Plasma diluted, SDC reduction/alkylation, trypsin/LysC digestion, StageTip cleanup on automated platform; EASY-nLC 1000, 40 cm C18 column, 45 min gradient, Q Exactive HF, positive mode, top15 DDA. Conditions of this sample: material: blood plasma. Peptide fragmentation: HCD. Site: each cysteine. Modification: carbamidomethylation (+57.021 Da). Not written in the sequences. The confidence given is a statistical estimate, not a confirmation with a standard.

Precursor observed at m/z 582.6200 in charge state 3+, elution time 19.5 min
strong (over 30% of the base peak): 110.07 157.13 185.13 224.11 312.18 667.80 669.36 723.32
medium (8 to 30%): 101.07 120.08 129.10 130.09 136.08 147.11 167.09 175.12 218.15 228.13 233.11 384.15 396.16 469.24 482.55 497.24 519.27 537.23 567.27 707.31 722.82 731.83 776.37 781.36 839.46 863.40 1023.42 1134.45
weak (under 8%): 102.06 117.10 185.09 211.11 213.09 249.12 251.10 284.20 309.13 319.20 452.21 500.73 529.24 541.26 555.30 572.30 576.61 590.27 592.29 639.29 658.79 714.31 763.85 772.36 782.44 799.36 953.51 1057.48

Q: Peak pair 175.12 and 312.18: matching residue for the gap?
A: The difference is 137.06, which corresponds to histidine (H), residue mass 137.06.

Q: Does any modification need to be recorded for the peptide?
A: Modifications to report: none.

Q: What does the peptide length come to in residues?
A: It has 16 residues.

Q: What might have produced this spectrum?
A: ALVQGGYGHSSVYDHR (confidence 0.99)

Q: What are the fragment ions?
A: 175.12 (y1), 312.18 (y2), 590.27 (y4), 776.37 (y6), 863.40 (y7), 500.73 (y8²⁺), 1057.48 (y9), 529.24 (y9²⁺), 639.29 (y11²⁺), 667.80 (y12²⁺), 731.83 (y13²⁺), 781.36 (y14²⁺), 185.13 (b2), 284.20 (b3), 658.79 (y12-H2O²⁺), 722.82 (y13-H2O²⁺), 723.32 (y13-NH3²⁺), 772.36 (y14-H2O²⁺), 157.13 (a2), 228.13 (int. VQ), 101.07 (Imm-Q), 110.07 (Imm-H), 136.08 (Imm-Y)

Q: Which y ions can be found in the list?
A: y1, y2, y4, y6, y7, y8, y9, y11, y12, y13 and y14.